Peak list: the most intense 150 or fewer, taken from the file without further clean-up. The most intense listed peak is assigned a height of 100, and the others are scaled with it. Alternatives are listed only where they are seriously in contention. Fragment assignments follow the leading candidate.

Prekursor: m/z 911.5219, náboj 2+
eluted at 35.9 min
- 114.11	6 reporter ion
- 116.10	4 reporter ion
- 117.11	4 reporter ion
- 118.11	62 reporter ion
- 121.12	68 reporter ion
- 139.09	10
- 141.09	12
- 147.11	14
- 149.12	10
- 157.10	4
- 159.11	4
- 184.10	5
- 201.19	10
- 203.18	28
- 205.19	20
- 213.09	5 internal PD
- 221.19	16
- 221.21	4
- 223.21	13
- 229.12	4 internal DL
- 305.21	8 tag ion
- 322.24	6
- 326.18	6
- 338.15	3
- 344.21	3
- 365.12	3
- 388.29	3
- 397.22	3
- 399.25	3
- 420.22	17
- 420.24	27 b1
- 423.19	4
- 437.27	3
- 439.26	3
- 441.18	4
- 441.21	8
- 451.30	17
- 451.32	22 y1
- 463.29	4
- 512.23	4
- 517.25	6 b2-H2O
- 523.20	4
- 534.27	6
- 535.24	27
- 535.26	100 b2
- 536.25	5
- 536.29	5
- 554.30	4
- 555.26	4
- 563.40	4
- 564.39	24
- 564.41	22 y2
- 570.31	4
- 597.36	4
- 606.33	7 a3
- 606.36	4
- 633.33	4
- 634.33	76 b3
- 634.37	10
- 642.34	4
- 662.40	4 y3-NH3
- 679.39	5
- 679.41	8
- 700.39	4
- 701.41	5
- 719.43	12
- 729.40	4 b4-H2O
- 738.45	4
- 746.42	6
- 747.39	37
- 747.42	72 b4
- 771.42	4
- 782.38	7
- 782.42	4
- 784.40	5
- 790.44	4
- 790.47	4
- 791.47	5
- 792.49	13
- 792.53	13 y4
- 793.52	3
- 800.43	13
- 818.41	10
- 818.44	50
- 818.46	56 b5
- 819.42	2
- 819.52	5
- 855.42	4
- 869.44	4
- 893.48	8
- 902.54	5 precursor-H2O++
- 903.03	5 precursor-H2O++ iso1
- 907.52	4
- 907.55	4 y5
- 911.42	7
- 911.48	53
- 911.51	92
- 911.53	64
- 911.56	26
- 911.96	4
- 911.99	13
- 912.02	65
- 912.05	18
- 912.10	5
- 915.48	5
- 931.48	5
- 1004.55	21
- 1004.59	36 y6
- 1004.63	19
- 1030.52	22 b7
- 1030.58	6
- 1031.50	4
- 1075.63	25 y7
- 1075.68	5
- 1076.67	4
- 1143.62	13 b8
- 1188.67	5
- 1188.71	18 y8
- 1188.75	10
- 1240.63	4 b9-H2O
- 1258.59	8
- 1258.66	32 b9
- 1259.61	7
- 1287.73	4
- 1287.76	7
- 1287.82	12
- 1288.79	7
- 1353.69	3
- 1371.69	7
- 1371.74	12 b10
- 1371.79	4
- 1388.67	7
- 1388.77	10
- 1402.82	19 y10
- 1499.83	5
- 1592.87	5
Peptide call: (itraq8)-DDVLAPDLDLK(itraq8), probability 99%
Formula: C67[13C]14H136N18[15N]2O26; Mass error: -2.9 ppm; Intensity explained: 41%; Backbone bonds with an ion: 10 of 10; From protein: Titin (TTN, A0ABI8A553); Residues: 22118-22128; Order not fixed by the main ion series: none

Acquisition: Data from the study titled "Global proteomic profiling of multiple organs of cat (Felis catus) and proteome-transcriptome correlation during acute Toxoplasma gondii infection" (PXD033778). The analysed material came from Felis catus. Recorded for this sample: time: 7 days post-infection. The proteins were cleaved with trypsin. Acquisition instrument: TripleTOF 5600.